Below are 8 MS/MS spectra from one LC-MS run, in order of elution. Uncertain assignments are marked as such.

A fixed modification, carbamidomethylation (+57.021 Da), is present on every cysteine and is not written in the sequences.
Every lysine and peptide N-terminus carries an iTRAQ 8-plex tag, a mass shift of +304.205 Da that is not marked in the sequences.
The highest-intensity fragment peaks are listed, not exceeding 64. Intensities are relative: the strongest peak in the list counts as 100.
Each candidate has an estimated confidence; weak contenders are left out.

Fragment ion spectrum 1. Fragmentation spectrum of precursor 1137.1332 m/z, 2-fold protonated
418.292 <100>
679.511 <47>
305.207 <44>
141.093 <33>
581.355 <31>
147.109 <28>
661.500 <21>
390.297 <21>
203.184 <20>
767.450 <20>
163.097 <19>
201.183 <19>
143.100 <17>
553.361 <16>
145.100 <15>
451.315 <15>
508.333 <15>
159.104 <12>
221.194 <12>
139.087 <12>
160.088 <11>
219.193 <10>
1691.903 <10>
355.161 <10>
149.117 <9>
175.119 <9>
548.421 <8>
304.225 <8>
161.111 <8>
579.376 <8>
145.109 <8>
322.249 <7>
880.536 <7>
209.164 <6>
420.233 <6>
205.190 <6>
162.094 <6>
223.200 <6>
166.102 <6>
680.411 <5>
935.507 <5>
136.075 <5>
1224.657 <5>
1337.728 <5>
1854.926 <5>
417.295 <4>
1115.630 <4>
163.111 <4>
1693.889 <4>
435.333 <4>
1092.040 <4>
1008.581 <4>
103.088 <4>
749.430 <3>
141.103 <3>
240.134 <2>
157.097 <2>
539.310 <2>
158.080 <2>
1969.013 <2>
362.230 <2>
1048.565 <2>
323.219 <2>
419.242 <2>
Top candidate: IYPAADLSEQISTAGK at M+1
Assignment confidence: very high, 99%
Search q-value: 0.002
Observed mass: 2272.252 Da (M+1 peak)
Explained peaks: {"y1 +K": 451.32, "y2 +G": 508.33, "y3 +A": 579.38, "y4 +T": 680.41, "y5 +S": 767.45, "y6 +I": 880.54, "y7 +Q": 1008.58, "y9 +SE": 1224.66, "y10 +L": 1337.73, "y14": 1691.90, "y15 +Y": 1854.93, "b1 +I": 418.29, "b2 +Y": 581.36, "b4 +PA": 749.43, "b6 +AD": 935.51, "b13": 1693.89, "a1": 390.30, "a2": 553.36, "internal PAA": 240.13, "internal PAAD": 355.16, "Y immonium": 136.08}

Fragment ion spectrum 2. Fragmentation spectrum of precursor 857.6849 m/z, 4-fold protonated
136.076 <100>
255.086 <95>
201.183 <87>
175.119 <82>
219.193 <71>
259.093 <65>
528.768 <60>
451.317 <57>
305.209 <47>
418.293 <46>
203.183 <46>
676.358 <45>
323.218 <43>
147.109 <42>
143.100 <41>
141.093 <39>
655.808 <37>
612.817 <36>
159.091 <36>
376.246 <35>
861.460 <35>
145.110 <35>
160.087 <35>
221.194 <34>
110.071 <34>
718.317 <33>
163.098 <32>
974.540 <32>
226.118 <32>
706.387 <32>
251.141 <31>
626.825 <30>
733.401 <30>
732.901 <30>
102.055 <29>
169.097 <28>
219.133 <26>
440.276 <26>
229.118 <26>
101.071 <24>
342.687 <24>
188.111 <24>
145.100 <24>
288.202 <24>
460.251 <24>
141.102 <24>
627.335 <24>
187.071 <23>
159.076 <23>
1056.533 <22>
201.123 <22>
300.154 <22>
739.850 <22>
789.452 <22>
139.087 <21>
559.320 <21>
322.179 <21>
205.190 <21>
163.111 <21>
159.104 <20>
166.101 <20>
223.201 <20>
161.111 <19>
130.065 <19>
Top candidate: ALREEGYEVILVNSNPASIMTDPEMADR at M+3
Assignment confidence: moderate, 75%
Competing matches: ALREEGYEVILVN(deam)SNPASIMTDPEMADR at M+2 - very low, 5%; ALREEGYEVILVNSN(deam)PASIMTDPEMADR at M+2 - very low, 5%
Deamidation and a 13C precursor both add about 1 Da.
Observed mass: 3426.710 Da (M+3 peak)
Explained peaks (top candidate): {"y1 +R": 175.12, "y6": 718.32, "b1 +A": 376.25, "b3^2+ +LR": 323.22, "b8^2+": 626.83, "b9^2+ +V": 676.36, "b10^2+ +I": 732.90, "b11^2+ +L": 789.45, "E immonium": 102.06, "Y immonium": 136.08, "whole tag": 305.21, "b10^2+ isotope": 733.40}

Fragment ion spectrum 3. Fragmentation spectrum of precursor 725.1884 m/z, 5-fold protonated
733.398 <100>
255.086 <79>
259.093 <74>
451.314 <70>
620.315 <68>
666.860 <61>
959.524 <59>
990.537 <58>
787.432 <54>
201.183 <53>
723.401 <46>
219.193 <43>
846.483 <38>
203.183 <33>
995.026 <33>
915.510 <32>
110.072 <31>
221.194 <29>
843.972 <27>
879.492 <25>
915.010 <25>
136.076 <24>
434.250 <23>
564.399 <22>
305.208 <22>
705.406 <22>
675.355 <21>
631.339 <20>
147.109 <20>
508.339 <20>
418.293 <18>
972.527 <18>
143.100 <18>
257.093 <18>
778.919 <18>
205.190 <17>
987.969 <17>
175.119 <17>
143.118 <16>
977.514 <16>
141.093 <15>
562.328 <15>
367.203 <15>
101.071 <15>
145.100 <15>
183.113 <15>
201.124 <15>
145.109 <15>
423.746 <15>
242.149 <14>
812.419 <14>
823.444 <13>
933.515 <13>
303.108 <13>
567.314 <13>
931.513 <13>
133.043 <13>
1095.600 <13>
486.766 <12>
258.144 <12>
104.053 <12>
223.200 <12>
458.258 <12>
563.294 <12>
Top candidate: EEGLLSGISSGANLCAAIQLAQRPENEGK at M+1
Assignment confidence: high, 90%
Competing matches: EEGLLSGISSGAN(deam)LCAAIQLAQRPENEGK - very low, 10%
Deamidation and a 13C precursor both add about 1 Da.
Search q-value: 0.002
Observed mass: 3620.906 Da (M+1 peak)
Explained peaks (top candidate): {"y1 +K": 451.31, "y2 +G": 508.34, "y6": 977.51, "y7^2+ +R": 567.31, "y8^2+ +Q": 631.34, "y9^2+ +A": 666.86, "y10^2+ +L": 723.40, "y11^2+ +Q": 787.43, "y12^2+ +I": 843.97, "y13^2+ +A": 879.49, "y14^2+ +A": 915.01, "y15^2+ +C": 995.03, "b1 +E": 434.25, "b2 +E": 563.29, "b3 +G": 620.32, "b4 +L": 733.40, "b5 +L": 846.48, "b6 +S": 933.52, "b7 +G": 990.54, "y11-NH3^2+": 778.92, "b6-H2O": 915.51, "b7-H2O": 972.53, "a4": 705.41, "internal LS-H2O": 183.11, "internal LS": 201.12, "internal IQ": 242.15, "internal LSG": 258.14, "Q immonium": 101.07, "C(cam) immonium": 133.04}

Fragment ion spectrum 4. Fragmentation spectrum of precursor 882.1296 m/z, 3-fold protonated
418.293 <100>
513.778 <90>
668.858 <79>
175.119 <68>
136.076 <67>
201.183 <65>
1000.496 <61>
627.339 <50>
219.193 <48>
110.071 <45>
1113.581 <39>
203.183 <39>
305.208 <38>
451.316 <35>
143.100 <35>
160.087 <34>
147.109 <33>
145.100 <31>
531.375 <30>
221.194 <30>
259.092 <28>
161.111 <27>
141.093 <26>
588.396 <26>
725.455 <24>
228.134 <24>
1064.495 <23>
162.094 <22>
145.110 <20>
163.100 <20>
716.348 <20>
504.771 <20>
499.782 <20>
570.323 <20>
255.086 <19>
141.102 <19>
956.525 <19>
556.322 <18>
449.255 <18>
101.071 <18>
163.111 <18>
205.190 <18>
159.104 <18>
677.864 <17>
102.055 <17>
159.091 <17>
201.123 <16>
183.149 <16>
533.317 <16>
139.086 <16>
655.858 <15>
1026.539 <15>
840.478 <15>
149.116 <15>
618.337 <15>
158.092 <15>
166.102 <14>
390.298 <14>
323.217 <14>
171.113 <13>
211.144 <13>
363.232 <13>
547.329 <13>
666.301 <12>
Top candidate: LLGHN(deam)GEINTLLGNINWM(ox)SAR
Assignment confidence: high, 95%
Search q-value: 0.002
Observed mass: 2643.367 Da
Explained peaks: {"y1 +R": 175.12, "y5": 666.30, "y9": 1064.50, "b1 +L": 418.29, "b2 +L": 531.38, "b3 +G": 588.40, "b4 +H": 725.46, "b4^2+": 363.23, "b5 +N(deam)": 840.48, "b6^2+ +G": 449.26, "b7 +E": 1026.54, "b7^2+": 513.78, "b8^2+ +I": 570.32, "b9^2+ +N": 627.34, "b10^2+ +T": 677.86, "y1-NH3": 158.09, "b7-H2O^2+": 504.77, "b9-H2O^2+": 618.34, "b10-H2O^2+": 668.86, "a1": 390.30, "internal LG": 171.11, "internal IN": 228.13, "E immonium": 102.06, "H immonium": 110.07, "W immonium": 159.09, "whole tag": 305.21}

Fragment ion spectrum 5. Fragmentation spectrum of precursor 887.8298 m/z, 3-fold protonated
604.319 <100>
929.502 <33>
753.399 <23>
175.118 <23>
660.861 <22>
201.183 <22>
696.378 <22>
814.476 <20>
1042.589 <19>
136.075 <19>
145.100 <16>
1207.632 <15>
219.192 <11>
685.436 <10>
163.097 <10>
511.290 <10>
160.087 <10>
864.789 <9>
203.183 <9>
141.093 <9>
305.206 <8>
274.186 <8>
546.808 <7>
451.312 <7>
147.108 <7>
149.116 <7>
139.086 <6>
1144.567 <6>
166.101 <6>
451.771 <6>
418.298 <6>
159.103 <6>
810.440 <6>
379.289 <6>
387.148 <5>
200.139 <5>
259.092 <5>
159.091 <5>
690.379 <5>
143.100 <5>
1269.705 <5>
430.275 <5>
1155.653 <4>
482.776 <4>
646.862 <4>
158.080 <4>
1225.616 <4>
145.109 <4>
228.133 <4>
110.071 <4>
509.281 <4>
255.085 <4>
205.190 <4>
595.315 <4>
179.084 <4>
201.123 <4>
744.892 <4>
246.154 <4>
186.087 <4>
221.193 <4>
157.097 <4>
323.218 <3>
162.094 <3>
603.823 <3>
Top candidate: RTPGFTGADLANLLN(deam)EAAILAAR at M+1
Assignment confidence: high, 90%
Observed mass: 2660.468 Da (M+1 peak)
Explained peaks: {"y1 +R": 175.12, "y2 +A": 246.15, "y4 +LA": 430.28, "y7 +AAI": 685.44, "y8 +E": 814.48, "y9 +N(deam)": 929.50, "y10 +L": 1042.59, "y11 +L": 1155.65, "y12 +N": 1269.71, "b6^2+": 482.78, "b7^2+ +G": 511.29, "b8^2+ +A": 546.81, "b9 +D": 1207.63, "b9^2+": 604.32, "b10^2+ +L": 660.86, "b11^2+ +A": 696.38, "b12^2+ +N": 753.40, "b9-H2O^2+": 595.32, "b12-NH3^2+": 744.89, "internal AN": 186.09, "internal NL-CO": 200.14, "internal NL": 228.13, "internal N(deam)EAA": 387.15}

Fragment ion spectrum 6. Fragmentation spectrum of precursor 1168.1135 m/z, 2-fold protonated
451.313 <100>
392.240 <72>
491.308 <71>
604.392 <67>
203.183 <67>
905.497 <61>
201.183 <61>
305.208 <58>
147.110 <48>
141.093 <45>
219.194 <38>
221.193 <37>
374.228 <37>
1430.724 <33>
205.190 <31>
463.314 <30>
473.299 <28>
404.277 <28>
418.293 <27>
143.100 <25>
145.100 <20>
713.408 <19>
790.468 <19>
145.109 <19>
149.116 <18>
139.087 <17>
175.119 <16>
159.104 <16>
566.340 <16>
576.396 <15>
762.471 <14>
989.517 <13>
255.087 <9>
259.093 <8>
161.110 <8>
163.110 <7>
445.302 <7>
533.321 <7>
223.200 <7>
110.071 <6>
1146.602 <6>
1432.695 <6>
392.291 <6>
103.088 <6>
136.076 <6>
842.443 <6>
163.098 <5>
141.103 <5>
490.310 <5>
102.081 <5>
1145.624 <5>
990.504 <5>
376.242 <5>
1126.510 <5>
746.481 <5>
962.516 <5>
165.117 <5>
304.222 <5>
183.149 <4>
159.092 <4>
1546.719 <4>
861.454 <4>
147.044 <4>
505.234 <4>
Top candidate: SVLWN(deam)GPMGVFEFDK
Assignment confidence: high, 90%
Observed mass: 2334.212 Da
Explained peaks: {"y1 +K": 451.31, "y2 +D": 566.34, "y3 +F": 713.41, "y4 +E": 842.44, "y5 +F": 989.52, "y10": 1430.72, "b1 +S": 392.24, "b2 +V": 491.31, "b3 +L": 604.39, "b4 +W": 790.47, "b5 +N(deam)": 905.50, "b6 +G": 962.52, "b2-H2O": 473.30, "a2": 463.31, "a3": 576.40, "a4": 762.47, "W immonium": 159.09, "whole tag": 305.21}

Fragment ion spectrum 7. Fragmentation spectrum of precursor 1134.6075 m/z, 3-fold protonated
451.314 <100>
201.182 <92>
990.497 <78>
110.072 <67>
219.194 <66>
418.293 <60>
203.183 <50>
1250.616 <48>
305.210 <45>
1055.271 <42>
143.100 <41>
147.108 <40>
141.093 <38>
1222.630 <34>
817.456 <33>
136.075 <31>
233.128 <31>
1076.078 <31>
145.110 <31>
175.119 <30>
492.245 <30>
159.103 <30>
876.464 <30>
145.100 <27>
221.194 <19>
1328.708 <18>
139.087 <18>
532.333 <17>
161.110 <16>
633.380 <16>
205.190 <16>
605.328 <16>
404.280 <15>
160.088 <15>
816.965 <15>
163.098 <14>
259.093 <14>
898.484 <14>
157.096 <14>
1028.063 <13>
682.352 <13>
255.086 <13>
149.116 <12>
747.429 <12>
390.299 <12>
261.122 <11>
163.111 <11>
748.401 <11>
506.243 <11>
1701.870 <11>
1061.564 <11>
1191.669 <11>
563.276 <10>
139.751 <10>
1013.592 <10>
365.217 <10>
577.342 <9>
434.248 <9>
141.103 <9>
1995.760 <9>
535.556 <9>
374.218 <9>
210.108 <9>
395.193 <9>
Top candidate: LNTNENPYPPPAEIFAHLQEQLEK at M+1
Assignment confidence: high, 90%
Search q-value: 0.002
Observed mass: 3400.801 Da (M+1 peak)
Explained peaks: {"y1 +K": 451.31, "y7": 1191.67, "y16^2+": 1076.08, "b1 +L": 418.29, "b2 +N": 532.33, "b3 +T": 633.38, "b4 +N": 747.43, "b5 +E": 876.46, "b6 +N": 990.50, "b8 +PY": 1250.62, "y6-NH3": 1061.56, "a1": 390.30, "a8": 1222.63, "H immonium": 110.07, "Y immonium": 136.08, "whole tag": 305.21}

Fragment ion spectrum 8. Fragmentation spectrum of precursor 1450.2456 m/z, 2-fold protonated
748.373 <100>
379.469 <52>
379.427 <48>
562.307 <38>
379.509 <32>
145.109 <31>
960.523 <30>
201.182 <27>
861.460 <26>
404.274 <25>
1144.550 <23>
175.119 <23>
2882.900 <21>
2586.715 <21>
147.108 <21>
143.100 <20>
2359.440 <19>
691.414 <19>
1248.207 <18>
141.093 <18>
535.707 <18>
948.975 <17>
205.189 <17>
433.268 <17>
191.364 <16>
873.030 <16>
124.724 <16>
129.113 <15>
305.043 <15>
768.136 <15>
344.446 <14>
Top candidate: AGEADLVLAGGIESMSQTGFFLSHR at M+2
Assignment confidence: high, 90%
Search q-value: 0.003
Observed mass: 2898.477 Da (M+2 peak)
Explained peaks: {"y1 +R": 175.12, "b2 +AG": 433.27, "b3 +E": 562.31, "b5 +AD": 748.37, "b6 +L": 861.46, "b7 +V": 960.52, "R immonium": 129.11}

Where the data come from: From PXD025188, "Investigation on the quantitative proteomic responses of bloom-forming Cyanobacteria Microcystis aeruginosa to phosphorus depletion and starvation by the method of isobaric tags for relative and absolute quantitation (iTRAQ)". Sample organism: Microcystis aeruginosa. Recorded for this sample: strain: FACHB-905; material: cells; medium: BG-11 with varied phosphorus; time: 7 days; mixed conditions: phosphorus 5.4 mg/L (2 replicates), 0.054 mg/L (3 replicates), 0 mg/L (3 replicates); fraction: SCX fraction 9. Protease used: trypsin. The fragmentation method was HCD, and the measurements were made on Q Exactive HF.